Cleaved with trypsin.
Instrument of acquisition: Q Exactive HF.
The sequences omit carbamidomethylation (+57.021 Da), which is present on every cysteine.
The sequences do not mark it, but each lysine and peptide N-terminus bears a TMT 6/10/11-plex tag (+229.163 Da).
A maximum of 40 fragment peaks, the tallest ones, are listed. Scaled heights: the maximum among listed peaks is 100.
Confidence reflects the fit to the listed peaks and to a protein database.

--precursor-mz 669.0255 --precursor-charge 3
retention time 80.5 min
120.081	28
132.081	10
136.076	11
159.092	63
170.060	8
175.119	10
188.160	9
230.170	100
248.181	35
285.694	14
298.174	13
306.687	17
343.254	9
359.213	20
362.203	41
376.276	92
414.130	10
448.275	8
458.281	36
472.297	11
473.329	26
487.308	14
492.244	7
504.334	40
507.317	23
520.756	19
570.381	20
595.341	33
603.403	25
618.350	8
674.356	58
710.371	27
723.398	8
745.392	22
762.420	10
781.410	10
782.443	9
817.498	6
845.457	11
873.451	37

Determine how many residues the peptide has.
It has 13 residues.

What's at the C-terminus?
K, that is, lysine.

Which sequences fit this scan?
EISDAQWEDVVQK (confidence 99%)

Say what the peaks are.
159.092 -> Imm-W, 230.170 -> tag ion, 359.213 -> b1, 376.276 -> y1, 472.297 -> b2, 487.308 -> y2-NH3, 504.334 -> y2, 603.403 -> y3, 674.356 -> b4, 745.392 -> b5, 817.498 -> y5, 845.457 -> a6, 873.451 -> b6

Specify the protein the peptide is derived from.
Male-enhanced antigen 1 (Mea1, Q64327), residues 150 to 162.

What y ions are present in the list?
y1, y2, y3 and y5.